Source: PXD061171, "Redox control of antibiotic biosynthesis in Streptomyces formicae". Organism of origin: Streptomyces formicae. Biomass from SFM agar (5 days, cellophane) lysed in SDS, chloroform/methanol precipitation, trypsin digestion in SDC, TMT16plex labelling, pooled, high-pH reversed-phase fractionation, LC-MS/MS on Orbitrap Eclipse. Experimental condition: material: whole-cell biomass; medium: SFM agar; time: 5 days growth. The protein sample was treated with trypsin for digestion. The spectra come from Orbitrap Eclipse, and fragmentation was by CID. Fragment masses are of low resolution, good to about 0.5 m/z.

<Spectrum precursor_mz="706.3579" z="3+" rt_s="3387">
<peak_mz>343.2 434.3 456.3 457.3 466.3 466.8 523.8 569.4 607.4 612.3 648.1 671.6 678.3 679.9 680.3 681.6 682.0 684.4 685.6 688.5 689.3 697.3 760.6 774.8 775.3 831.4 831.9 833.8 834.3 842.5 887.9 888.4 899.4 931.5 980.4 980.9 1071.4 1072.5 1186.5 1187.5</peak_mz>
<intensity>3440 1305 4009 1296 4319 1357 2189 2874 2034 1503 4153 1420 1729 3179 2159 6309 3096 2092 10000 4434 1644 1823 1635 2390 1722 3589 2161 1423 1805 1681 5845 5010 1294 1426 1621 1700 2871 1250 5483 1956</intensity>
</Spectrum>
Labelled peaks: y3 (343.2) | y4 (456.3) | y4 iso1 (457.3) | y8^2 (466.3) | y9^2 (523.8) | y5 (569.4) | b4 (607.4) | y6-18 (688.5) | y6-18 iso1 (689.3) | b11-18^2 (697.3) | b12^2 (774.8) | b13^2 (831.4) | b14^2 (887.9) | b6 (899.4) | y8 (931.5) | b8 (1071.4) | b8 iso1 (1072.5) | b9 (1186.5) | b9 iso1 (1187.5)
Suggested sequence: [TMTpro]-GTSGYEGDDPQHLLPAR (0.99)
Chemical formula: C85[13C]7H142N24[15N]2O31; Backbone bonds with an ion: 7 of 16; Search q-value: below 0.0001; Protein match: D-inositol 3-phosphate glycosyltransferase (KY5_1645c, A0A291Q597); Position in protein: 64-80; Observed mass: 2116.052 Da; Residues whose order the peaks leave open: G1-G4, Y5-E6, G7-D8, P10-H12, P15-R17